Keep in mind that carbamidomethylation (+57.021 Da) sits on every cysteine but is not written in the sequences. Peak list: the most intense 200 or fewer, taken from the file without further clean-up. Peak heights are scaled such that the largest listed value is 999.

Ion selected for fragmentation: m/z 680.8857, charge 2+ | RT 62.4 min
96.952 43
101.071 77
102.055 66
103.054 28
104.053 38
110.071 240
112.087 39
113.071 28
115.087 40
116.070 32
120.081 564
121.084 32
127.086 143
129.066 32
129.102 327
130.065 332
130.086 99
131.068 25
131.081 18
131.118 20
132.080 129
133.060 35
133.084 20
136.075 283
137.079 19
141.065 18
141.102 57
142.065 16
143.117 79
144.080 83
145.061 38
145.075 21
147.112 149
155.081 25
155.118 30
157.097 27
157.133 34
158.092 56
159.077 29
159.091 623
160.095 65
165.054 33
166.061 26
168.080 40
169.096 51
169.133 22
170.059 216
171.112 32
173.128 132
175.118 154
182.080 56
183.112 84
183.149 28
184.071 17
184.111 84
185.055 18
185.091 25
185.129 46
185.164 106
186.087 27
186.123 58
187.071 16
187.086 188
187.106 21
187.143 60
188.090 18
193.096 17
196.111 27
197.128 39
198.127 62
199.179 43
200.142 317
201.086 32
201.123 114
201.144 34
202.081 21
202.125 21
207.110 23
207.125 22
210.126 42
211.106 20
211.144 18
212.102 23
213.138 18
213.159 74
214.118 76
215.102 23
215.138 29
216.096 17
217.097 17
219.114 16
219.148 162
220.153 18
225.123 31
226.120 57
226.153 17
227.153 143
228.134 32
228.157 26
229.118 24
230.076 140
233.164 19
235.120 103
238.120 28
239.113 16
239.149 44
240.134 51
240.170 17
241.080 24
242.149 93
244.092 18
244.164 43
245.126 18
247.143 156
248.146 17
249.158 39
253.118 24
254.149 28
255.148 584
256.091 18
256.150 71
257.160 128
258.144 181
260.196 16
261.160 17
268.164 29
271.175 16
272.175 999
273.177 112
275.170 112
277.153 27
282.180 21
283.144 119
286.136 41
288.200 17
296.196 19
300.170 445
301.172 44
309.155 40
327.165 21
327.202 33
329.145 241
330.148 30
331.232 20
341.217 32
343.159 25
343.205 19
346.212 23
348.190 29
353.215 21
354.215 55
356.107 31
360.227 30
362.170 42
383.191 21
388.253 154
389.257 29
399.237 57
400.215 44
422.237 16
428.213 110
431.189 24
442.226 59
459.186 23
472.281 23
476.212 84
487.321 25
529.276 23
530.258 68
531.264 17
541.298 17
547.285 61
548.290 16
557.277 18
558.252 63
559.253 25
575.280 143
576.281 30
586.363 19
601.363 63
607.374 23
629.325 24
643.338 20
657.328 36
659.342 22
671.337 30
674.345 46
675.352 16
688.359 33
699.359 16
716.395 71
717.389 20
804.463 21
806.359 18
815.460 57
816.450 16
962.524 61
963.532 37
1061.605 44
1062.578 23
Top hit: WLVFVDNVIQK (near certain, 99%)
Modified residues: none
Molecular formula: C66H101N15O16
Theoretical neutral mass: 1359.7551 Da
Error: +1.3 ppm
Intensity explained: 38%
Cleavages seen: 9 of 10
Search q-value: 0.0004
Neutral mass: 1359.757 Da
Order not fixed by the main ion series: W1-L2
Interpreted peaks: 101.071 (imm(Q)), 120.081 (imm(F)), 121.084 (imm(F) isotope), 129.102 (y1-H2O), 130.086 (y1-NH3), 147.112 (y1), 159.091 (imm(W)), 160.095 (imm(W) isotope), 257.160 (y2-H2O), 258.144 (y2-NH3), 272.175 (a2), 273.177 (a2 isotope), 275.170 (y2), 300.170 (b2), 301.172 (b2 isotope), 327.202 (internal-NVI), 329.145 (internal-VDN), 330.148 (internal-VDN isotope), 341.217 (internal-VIQ), 346.212 (internal-VFV), 360.227 (internal-LVF), 362.170 (internal-FVD), 388.253 (y3), 389.257 (y3 isotope), 399.237 (b3), 428.213 (internal-VDNV), 442.226 (internal-DNVI), 476.212 (internal-FVDN), 487.321 (y4), 601.363 (y5), 699.359 (y6-NH3), 716.395 (y6), 815.460 (y7), 962.524 (y8), 963.532 (y8 isotope)

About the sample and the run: The digest was prepared with trypsin. Peptide fragmentation: HCD.